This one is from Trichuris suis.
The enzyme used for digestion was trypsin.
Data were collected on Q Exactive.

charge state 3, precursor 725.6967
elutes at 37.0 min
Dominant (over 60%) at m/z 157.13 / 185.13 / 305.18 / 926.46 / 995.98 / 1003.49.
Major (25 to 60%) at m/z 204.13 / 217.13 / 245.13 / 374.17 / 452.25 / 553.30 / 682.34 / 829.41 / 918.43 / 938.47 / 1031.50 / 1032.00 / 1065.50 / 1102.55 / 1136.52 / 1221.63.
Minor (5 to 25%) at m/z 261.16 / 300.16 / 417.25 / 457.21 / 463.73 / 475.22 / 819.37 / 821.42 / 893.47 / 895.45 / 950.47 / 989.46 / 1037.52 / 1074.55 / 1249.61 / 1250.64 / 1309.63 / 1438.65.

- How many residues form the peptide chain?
  Residue count: 19.

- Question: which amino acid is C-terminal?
  K = lysine.

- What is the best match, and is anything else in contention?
  LAN[+0.9840]SFSRPEVFPFETFTGK 0.99

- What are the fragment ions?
  157.13 is a2; 185.13 is b2; 204.13 is y2; 217.13 is int FP-28; 245.13 is int FP; 300.16 is b3; 305.18 is y3; 374.17 is int PFE; 452.25 is y4; 463.73 is y8^2; 475.22 is int PFET; 553.30 is y5; 682.34 is y6; 821.42 is y14^2; 829.41 is y7; 926.46 is y8; 938.47 is y16^2; 995.98 is y17^2; 1003.49 is b9; 1031.50 is y18^2; 1032.00 is y18^2 M+1; 1102.55 is b10; 1249.61 is b11

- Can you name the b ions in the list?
  b2, b3, b9, b10 and b11.

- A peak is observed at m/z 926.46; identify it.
  That peak, m/z 926.46, is y8: the last 8 residues (PFETFTGK), charge 1+.

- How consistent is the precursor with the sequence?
  Calculated m/z: 725.6968; error: -0.1 ppm.

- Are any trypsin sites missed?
  No, none.